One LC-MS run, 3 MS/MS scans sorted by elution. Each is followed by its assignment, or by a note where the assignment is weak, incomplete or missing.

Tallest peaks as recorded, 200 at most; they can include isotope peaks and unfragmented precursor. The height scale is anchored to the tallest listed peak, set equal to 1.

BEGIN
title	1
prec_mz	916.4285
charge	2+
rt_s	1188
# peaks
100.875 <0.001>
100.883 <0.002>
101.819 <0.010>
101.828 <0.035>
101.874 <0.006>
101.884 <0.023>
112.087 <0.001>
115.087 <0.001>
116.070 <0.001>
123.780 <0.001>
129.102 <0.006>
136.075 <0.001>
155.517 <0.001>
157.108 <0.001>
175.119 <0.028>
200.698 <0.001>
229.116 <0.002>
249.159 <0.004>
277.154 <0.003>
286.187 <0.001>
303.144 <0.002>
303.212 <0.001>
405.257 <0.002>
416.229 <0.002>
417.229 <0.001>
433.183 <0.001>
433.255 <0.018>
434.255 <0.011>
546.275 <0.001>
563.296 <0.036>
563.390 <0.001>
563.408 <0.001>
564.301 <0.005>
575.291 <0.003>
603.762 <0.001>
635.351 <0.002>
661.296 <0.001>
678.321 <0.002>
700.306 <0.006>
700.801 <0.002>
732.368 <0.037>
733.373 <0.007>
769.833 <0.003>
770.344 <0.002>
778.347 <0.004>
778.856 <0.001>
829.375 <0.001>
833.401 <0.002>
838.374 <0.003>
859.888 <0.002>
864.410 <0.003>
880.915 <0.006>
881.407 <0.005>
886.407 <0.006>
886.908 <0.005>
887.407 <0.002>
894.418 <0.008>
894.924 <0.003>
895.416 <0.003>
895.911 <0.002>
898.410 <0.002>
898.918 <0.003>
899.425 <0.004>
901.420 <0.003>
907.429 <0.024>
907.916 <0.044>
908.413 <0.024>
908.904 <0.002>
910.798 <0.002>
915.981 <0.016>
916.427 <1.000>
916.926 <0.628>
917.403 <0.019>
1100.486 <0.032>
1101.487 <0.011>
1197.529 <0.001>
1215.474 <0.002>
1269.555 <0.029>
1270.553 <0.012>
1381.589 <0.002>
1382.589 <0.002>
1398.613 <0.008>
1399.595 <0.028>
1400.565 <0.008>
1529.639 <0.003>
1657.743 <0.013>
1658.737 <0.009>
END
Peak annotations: y1 (175.119), y2 (303.212), y4 (563.296), y5 (678.321), y8 (1100.486), y11 (1399.595), y11^2 (700.306), y12^2 (778.347), y13^2 (859.888), b2 (277.154), b3 (433.255), b6 (732.368), b7 (833.401), b10 (1269.555), b11 (1398.613), b12 (1529.639), b13 (1657.743), b13^2 (829.375), y1-18 (157.108), y2-17 (286.187), y4-17 (546.275), y5-17 (661.296), y12-17^2 (769.833), b3-17 (416.229), b11-17 (1381.589), a2 (249.159), a3 (405.257), precursor-18^2 (907.429), precursor-17^2 (907.916), precursor^2 (916.427), imm(R-17) (112.087), imm(Y) (136.075), b3-17 isotope (417.229), b3 isotope (434.255), y4 isotope (564.301), y11^2 isotope (700.801), b6 isotope (733.373), precursor-17^2 isotope (908.413), precursor^2 isotope (916.926), y8 isotope (1101.487), b10 isotope (1270.553), b11-17 isotope (1382.589), b13 isotope (1658.737)
Match: IYRPSDTC[+71.0371]FDEMKR 75%

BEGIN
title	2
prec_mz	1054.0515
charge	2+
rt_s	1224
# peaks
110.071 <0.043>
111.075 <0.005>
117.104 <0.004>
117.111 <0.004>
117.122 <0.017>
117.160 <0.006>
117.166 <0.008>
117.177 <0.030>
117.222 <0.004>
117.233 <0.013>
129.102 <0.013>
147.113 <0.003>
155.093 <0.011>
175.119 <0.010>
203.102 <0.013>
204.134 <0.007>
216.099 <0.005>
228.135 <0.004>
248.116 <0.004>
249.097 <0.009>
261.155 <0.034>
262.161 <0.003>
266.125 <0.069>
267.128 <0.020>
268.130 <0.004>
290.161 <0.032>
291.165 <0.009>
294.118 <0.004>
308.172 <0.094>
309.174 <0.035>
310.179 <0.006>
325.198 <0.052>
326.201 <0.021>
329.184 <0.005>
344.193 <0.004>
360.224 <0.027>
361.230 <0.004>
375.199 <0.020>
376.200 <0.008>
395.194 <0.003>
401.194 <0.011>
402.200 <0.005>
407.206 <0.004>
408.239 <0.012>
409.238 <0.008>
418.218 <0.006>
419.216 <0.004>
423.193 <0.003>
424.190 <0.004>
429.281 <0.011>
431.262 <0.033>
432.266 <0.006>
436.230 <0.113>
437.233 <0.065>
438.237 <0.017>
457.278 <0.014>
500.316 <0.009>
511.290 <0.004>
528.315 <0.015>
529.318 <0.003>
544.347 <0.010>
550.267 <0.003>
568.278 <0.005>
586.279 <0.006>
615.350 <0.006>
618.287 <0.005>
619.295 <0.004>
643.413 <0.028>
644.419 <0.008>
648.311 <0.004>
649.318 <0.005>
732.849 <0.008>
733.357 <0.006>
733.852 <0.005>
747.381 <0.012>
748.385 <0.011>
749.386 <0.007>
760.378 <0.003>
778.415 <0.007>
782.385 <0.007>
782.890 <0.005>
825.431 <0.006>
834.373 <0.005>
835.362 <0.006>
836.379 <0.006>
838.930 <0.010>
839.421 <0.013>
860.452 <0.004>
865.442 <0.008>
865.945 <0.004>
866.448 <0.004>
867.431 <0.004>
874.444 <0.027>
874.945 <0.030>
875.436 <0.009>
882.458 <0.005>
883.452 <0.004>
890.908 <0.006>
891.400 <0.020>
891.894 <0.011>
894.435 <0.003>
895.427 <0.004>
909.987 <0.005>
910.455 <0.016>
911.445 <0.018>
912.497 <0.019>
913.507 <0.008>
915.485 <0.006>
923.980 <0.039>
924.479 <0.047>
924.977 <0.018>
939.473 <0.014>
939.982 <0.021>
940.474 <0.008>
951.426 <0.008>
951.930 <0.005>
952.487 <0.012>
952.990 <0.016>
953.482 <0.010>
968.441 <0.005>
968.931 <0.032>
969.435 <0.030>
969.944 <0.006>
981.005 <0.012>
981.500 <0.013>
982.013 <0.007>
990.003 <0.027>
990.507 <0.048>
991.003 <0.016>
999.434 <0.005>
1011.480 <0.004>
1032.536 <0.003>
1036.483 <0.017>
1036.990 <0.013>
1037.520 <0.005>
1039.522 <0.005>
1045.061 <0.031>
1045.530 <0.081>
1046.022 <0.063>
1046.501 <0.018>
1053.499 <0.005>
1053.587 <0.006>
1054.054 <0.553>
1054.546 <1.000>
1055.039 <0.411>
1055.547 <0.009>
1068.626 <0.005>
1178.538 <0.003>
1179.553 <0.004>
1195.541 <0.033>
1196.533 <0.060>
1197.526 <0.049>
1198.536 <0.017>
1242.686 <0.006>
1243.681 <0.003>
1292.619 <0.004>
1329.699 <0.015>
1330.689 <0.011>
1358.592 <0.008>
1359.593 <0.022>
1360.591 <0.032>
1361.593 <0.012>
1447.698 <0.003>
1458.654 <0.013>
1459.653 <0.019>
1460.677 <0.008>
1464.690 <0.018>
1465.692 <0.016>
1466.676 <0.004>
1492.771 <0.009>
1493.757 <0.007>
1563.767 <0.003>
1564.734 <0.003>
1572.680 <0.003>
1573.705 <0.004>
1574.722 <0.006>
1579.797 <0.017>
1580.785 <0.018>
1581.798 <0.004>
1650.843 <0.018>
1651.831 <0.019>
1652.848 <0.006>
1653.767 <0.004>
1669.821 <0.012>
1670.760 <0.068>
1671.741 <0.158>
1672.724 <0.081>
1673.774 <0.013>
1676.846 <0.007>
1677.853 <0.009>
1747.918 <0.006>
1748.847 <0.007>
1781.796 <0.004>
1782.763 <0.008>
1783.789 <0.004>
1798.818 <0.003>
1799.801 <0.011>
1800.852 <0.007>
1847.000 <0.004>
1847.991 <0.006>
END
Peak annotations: y1 (147.113), y2 (204.134), y3 (261.155), y4 (360.224), y5 (431.262), y6 (544.347), y7 (643.413), y11 (1068.626), y13 (1329.699), y14 (1492.771), y15 (1579.797), y16 (1650.843), y17^2 (882.458), y18^2 (939.473), y19^2 (990.003), b3 (344.193), b4 (457.278), b5 (528.315), b6 (615.350), b7 (778.415), b8 (865.442), b13 (1464.690), b13^2 (732.849), b14 (1563.767), b14^2 (782.385), b15 (1676.846), b15^2 (838.930), b16^2 (874.444), b17^2 (923.980), b18^2 (952.487), b19^2 (981.005), y1-18 (129.102), b5-17 (511.290), a4 (429.281), a5 (500.316), precursor-18^2 (1045.061), precursor-17^2 (1045.530), precursor^2 (1054.054), internal AVG (228.135), internal TNI (329.184), y3 isotope (262.161), y4 isotope (361.230), y5 isotope (432.266), b5 isotope (529.318), y7 isotope (644.419), b14^2 isotope (782.890), b8 isotope (866.448), b16^2 isotope (874.945), b17^2 isotope (924.479), b17^2 2nd isotope (924.977), y18^2 isotope (939.982), b18^2 isotope (952.990), b19^2 isotope (981.500), y19^2 isotope (990.507), y19^2 2nd isotope (991.003), b13 isotope (1465.692), b15 isotope (1677.853)
Match: KTNIASYSC[+71.0371]RPGDVIAVGGK 70%

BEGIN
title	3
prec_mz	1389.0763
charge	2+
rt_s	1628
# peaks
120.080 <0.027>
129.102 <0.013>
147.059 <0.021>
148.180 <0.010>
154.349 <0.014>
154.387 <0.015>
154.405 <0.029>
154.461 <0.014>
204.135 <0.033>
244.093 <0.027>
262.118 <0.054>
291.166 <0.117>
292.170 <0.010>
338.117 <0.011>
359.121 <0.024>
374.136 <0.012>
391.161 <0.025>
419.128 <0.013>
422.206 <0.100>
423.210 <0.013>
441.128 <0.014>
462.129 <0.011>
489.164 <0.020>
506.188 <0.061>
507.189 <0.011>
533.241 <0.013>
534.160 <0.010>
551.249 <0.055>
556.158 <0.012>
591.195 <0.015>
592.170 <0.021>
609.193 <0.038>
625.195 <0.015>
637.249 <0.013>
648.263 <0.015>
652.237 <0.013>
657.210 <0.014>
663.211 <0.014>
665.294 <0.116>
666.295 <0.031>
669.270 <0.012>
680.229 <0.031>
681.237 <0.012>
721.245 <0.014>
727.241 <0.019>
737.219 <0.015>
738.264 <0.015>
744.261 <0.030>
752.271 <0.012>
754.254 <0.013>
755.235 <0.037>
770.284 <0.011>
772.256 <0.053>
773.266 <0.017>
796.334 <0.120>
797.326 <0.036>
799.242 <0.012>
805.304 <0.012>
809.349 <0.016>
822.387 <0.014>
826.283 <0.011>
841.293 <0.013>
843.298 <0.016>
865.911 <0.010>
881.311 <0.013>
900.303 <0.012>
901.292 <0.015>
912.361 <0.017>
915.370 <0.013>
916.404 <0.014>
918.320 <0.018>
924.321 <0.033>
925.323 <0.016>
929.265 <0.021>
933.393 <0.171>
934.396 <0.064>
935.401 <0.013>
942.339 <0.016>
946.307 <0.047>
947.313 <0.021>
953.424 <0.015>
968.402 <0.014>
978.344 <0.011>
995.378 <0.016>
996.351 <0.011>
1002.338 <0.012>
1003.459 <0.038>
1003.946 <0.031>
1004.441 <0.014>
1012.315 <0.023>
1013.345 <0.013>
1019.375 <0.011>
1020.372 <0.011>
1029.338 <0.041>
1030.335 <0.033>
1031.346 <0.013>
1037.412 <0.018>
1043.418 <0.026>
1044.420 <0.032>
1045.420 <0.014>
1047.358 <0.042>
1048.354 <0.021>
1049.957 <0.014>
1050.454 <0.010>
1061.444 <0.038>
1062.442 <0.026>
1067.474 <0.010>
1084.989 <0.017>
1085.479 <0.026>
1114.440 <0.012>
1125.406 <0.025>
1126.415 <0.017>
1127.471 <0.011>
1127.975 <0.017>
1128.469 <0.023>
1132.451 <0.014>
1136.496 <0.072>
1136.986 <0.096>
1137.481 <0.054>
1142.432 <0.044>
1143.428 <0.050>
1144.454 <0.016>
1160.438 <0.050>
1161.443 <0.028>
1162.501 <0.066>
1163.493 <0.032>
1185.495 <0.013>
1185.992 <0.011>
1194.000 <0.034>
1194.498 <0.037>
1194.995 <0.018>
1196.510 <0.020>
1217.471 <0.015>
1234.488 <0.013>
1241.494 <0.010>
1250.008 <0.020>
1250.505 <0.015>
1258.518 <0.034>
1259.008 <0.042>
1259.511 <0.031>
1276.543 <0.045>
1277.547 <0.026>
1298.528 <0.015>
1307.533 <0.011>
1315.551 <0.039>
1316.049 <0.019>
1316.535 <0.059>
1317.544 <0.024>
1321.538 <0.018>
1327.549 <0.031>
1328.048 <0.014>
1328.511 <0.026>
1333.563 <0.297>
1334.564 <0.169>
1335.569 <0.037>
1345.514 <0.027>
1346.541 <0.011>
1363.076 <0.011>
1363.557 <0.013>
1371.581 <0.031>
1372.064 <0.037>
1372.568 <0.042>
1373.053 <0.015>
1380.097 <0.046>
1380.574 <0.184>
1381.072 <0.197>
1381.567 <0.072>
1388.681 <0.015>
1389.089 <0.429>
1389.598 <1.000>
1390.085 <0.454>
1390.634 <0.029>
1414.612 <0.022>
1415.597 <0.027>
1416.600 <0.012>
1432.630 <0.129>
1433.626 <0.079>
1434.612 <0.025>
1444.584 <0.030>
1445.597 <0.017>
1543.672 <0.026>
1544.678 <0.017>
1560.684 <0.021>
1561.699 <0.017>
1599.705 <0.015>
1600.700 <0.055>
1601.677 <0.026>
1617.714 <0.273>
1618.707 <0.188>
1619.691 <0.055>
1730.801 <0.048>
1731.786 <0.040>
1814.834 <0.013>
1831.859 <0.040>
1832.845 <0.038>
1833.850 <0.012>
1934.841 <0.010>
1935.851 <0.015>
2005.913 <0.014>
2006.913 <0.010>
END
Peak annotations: y2 (204.135), y3 (291.166), y4 (422.206), y5 (551.249), y6 (665.294), y7 (796.334), y8 (933.393), y9 (1061.444), y10 (1162.501), y11 (1276.543), y12 (1333.563), y13 (1432.630), y14 (1560.684), y15 (1617.714), y15^2 (809.349), y16 (1730.801), y16^2 (865.911), y17 (1831.859), y18 (2005.913), y18^2 (1003.459), y19^2 (1084.989), y20^2 (1136.496), y21^2 (1194.000), y22^2 (1258.518), y23^2 (1315.551), b2 (262.118), b3 (391.161), b4 (506.188), b5 (609.193), b6 (772.256), b7 (946.307), b8 (1047.358), b9 (1160.438), b10 (1217.471), b11 (1345.514), b12 (1444.584), y1-18 (129.102), y5-18 (533.241), y6-17 (648.263), y8-18 (915.370), y9-17 (1044.420), y12-17 (1316.535), y13-18 (1414.612), y13-17 (1415.597), y14-17 (1543.672), y15-18 (1599.705), y15-17 (1600.700), y17-17 (1814.834), y20-18^2 (1127.471), y20-17^2 (1127.975), y21-17^2 (1185.495), y22-17^2 (1250.008), b3-17 (374.136), b4-17 (489.164), b5-18 (591.195), b5-17 (592.170), b6-18 (754.254), b6-17 (755.235), b8-18 (1029.338), b9-18 (1142.432), b9-17 (1143.428), b11-17 (1328.511), a6 (744.261), a9 (1132.451), a12 (1416.600), precursor-17^2 (1380.574), internal NE (244.093), internal YC[+71.0371] (338.117), internal NED (359.121), internal CYC[+71.0371] (441.128), internal NEDC (462.129), imm(F) (120.080), y3 isotope (292.170), y4 isotope (423.210), b4 isotope (507.189), y6 isotope (666.295), b6 isotope (773.266), y8 isotope (934.396), y8 2nd isotope (935.401), b7 isotope (947.313), b8-18 isotope (1030.335), b8-18 2nd isotope (1031.346), y9-17 isotope (1045.420), b8 isotope (1048.354), y9 isotope (1062.442), y20-17^2 isotope (1128.469), b9 isotope (1161.443), y21-17^2 isotope (1185.992), y21^2 isotope (1194.498), y21^2 2nd isotope (1194.995), y22-17^2 isotope (1250.505), y11 isotope (1277.547), y23^2 isotope (1316.049), y12-17 isotope (1317.544), y12 isotope (1334.564), y12 2nd isotope (1335.569), precursor-17^2 isotope (1381.072), precursor-17^2 2nd isotope (1381.567), y13 isotope (1433.626), b12 isotope (1445.597), y14-17 isotope (1544.678), y14 isotope (1561.699), y15 isotope (1618.707), y18 isotope (2006.913)
Match: FNEDCYC[+71.0371]TIGQVGNTQHMNEMSGK 75%

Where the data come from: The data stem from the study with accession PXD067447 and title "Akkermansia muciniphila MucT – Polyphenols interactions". Taxon: Akkermansia muciniphila ATCC BAA-835. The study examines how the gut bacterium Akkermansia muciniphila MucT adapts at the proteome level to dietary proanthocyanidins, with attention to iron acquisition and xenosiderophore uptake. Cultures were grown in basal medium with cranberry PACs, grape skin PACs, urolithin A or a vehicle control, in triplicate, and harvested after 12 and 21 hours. Recorded for this sample: strain: MucT (ATCC BAA-835); material: cells; medium: basal medium; treatment: vehicle control; time: 21 h. Cleavage enzyme: trypsin. The mass spectrometer used was Orbitrap Exploris 480, with HCD as the fragmentation method.